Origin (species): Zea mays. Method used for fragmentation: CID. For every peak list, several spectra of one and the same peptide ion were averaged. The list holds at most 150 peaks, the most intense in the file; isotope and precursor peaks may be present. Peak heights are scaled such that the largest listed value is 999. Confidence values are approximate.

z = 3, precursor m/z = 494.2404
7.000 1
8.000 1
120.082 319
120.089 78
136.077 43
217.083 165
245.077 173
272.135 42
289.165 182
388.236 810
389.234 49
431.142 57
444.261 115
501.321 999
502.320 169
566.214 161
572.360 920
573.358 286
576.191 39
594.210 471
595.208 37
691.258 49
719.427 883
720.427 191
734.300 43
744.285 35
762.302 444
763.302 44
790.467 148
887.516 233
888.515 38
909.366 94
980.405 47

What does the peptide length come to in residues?
Its length is 13 residues.

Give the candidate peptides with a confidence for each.
#1 DEEGYPAFALVNR (prob. 99%)

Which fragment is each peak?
[(501.321, "y4"), (572.360, "y5"), (719.427, "y6"), (388.236, "y3"), (594.210, "b5"), (762.302, "b7"), (120.082, "immonium F"), (573.358, "y5 M+1"), (887.516, "y8"), (720.427, "y6 M+1"), (289.165, "y2"), (245.077, "b2"), (502.320, "y4 M+1"), (217.083, "a2"), (566.214, "a5"), (790.467, "y7"), (444.261, "y8^2"), (909.366, "b8"), (431.142, "b4"), (389.234, "y3 M+1"), (691.258, "b6"), (980.405, "b9"), (763.302, "b7 M+1"), (734.300, "a7"), (136.077, "immonium Y"), (272.135, "y2-17"), (576.191, "b5-18"), (888.515, "y8 M+1"), (595.208, "b5 M+1"), (744.285, "b7-18")]

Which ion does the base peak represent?
That peak, m/z 501.321, is y4: the last 4 residues (LVNR), charge 1+.

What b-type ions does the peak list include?
b2, b4, b5, b6, b7, b8 and b9.

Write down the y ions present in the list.
y2, y3, y4, y5, y6, y7 and y8.

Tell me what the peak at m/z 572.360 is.
m/z 572.360 = y5; the last 5 residues (ALVNR), charge 1+.